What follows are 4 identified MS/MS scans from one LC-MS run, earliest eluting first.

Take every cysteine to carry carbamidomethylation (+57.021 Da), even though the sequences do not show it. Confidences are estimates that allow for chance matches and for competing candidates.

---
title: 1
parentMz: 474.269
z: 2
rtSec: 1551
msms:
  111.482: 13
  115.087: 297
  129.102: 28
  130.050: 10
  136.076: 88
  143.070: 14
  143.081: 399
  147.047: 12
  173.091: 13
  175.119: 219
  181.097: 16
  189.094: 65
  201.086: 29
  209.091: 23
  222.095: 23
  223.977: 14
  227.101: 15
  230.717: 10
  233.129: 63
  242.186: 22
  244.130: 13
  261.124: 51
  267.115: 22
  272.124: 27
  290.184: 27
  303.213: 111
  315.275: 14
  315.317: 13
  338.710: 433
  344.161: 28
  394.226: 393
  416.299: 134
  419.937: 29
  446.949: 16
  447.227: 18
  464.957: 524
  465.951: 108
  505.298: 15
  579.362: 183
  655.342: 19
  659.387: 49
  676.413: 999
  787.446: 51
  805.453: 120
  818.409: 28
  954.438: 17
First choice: AAEPYLKR
Reliability: 99%
Theoretical neutral mass: 946.5236 Da; Share of listed intensity explained: 78%; From protein: Protein FAM181A (FAM181A, Q8N9Y4); Neutral mass: 946.523 Da
Ion assignments: 175.119 y1+ | 303.213 y2+ | 416.299 y3+ | 579.362 y4+ | 290.184 y4++ | 676.413 y5+ | 338.710 y5++ | 805.453 y6+ | 143.081 b2+ | 272.124 b3+ | 659.387 y5-NH3+ | 787.446 y6-H2O+ | 394.226 y6-H2O++ | 115.087 a2+ | 244.130 a3+ | 173.091 internal AE-CO | 201.086 internal AE | 209.091 internal EP-H2O | 227.101 internal EP | 233.129 internal PY-CO | 242.186 internal LK | 261.124 internal PY | 136.076 immonium Y

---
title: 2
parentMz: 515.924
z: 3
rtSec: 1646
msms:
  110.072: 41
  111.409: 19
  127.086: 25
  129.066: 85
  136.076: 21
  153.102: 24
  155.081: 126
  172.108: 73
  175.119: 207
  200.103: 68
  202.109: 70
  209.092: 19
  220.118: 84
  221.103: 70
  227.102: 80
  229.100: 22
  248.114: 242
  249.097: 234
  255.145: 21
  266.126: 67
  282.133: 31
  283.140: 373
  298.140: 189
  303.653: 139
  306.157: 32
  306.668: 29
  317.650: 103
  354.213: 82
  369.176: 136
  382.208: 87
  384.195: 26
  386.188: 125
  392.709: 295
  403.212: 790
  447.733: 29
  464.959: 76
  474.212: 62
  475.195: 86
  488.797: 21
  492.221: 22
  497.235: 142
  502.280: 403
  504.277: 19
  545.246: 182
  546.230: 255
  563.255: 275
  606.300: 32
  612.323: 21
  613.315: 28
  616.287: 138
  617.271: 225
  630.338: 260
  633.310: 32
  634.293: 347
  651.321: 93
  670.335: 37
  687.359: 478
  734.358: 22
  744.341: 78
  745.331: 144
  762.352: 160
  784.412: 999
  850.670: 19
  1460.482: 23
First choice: QHPEAAQPGQVPMR
Reliability: 99%
Theoretical neutral mass: 1544.7518 Da; Share of listed intensity explained: 90%; From protein: Protein FAM181A (FAM181A, Q8N9Y4); Neutral mass: 1544.750 Da
Ion assignments: 175.119 y1+ | 306.157 y2+ | 403.212 y3+ | 202.109 y3++ | 502.280 y4+ | 630.338 y5+ | 687.359 y6+ | 784.412 y7+ | 392.709 y7++ | 266.126 b2+ | 492.221 b4+ | 563.255 b5+ | 282.133 b5++ | 634.293 b6+ | 317.650 b6++ | 762.352 b7+ | 386.188 y3-NH3+ | 613.315 y5-NH3+ | 670.335 y6-NH3+ | 384.195 y7-NH3++ | 248.114 b2-H2O+ | 249.097 b2-NH3+ | 474.212 b4-H2O+ | 475.195 b4-NH3+ | 545.246 b5-H2O+ | 546.230 b5-NH3+ | 616.287 b6-H2O+ | 617.271 b6-NH3+ | 744.341 b7-H2O+ | 745.331 b7-NH3+ | 606.300 a6+ | 734.358 a7+ | 127.086 internal PG-CO | 155.081 internal PG | 172.108 internal AQ-CO | 200.103 internal AQ | 209.092 internal PE-H2O | 227.102 internal PE | 229.100 internal PM | 283.140 internal QPG | 298.140 internal PEA | 369.176 internal PEAA | 382.208 internal PGQV | 497.235 internal PEAAQ | 110.072 immonium H

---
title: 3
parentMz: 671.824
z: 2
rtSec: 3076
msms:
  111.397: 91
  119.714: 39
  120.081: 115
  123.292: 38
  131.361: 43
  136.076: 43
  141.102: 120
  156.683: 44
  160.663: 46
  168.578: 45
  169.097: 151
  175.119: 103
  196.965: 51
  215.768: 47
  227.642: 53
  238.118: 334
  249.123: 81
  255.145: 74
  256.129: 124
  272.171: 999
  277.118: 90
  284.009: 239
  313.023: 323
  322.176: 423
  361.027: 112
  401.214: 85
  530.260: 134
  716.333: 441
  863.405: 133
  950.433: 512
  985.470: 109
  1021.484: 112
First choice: [Gln->pyro-Glu]-QLPASFWEEPR
Reliability: 99%
Theoretical neutral mass: 1341.6354 Da; Share of listed intensity explained: 72%; From protein: Protein FAM181A (FAM181A, Q8N9Y4); Neutral mass: 1341.633 Da
Ion assignments: 175.119 y1+ | 272.171 y2+ | 401.214 y3+ | 530.260 y4+ | 716.333 y5+ | 863.405 y6+ | 950.433 y7+ | 1021.484 y8+ | 322.176 b3+ | 255.145 y2-NH3+ | 141.102 internal PA-CO | 169.097 internal PA | 238.118 internal PAS-H2O | 256.129 internal PAS | 120.081 immonium F

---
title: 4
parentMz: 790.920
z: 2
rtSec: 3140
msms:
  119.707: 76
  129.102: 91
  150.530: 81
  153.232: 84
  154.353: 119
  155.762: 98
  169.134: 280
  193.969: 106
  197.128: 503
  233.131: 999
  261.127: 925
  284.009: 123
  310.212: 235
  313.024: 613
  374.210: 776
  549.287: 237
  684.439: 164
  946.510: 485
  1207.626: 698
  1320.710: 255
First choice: M[Oxidation]LLNFVNLASSDIK
Reliability: 90%
Theoretical neutral mass: 1579.8280 Da; Share of listed intensity explained: 75%; From protein: Protein FAM181A (FAM181A, Q8N9Y4); Neutral mass: 1579.825 Da
Ion assignments: 549.287 y5+ | 946.510 y9+ | 1207.626 y11+ | 1320.710 y12+ | 261.127 b2+ | 374.210 b3+ | 129.102 y1-H2O+ | 197.128 b2-CH4SO+ | 310.212 b3-CH4SO+ | 233.131 a2+

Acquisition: The sample originates from Homo sapiens. Proteins were digested with trypsin. The technique used to fragment the peptides was HCD.